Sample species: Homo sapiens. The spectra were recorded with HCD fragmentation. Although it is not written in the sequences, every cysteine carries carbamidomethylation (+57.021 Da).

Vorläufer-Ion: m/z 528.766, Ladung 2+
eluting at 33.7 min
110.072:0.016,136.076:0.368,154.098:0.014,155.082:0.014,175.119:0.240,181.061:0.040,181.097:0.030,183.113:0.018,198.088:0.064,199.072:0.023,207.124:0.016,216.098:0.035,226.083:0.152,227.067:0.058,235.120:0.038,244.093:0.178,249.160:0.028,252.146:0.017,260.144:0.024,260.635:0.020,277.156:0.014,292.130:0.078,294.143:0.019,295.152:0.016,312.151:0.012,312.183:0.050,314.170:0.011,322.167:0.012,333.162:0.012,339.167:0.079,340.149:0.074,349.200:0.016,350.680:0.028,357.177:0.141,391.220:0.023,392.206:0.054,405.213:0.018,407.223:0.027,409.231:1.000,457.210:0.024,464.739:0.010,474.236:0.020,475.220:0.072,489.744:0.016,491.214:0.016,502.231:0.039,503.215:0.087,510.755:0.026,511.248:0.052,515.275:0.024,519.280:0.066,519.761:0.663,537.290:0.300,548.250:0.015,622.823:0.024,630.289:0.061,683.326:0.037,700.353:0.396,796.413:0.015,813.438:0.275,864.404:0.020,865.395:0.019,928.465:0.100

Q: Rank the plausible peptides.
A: QDLYQPHR
Assignment confidence: 0.99

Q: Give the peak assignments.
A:
m/z 409.231: y3
m/z 519.761: parent-H2O++
m/z 700.353: y5
m/z 136.076: Y immonium
m/z 537.290: y4
m/z 813.438: y6
m/z 175.119: y1
m/z 244.093: b2
m/z 226.083: b2-H2O
m/z 357.177: b3
m/z 928.465: y7
m/z 503.215: b4-NH3
m/z 339.167: b3-H2O
m/z 292.130: int. YQ
m/z 340.149: b3-NH3
m/z 519.280: y4-H2O
m/z 630.289: b5-H2O
m/z 227.067: b2-NH3
m/z 392.206: y3-NH3
m/z 502.231: b4-H2O
m/z 235.120: int. PH
m/z 683.326: y5-NH3
m/z 216.098: a2
m/z 249.160: int. LY-CO
m/z 350.680: y5++
m/z 407.223: y6++
m/z 391.220: y3-H2O
m/z 864.404: b7-H2O
m/z 260.635: y4-NH3++
m/z 405.213: int. LYQ
m/z 295.152: y2-NH3
m/z 207.124: int. PH-CO
m/z 110.072: H immonium
m/z 796.413: y6-NH3
m/z 277.156: int. LY
m/z 464.739: y7++

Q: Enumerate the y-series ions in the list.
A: y1, y3, y4, y5, y6 and y7.

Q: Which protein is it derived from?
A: Voltage-dependent L-type calcium channel subunit beta-3 (CACNB3, P54284), residues 434 to 441.

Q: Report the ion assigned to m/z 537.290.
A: m/z 537.290 is labelled y4, which refers to the last 4 residues (QPHR), charge 1+.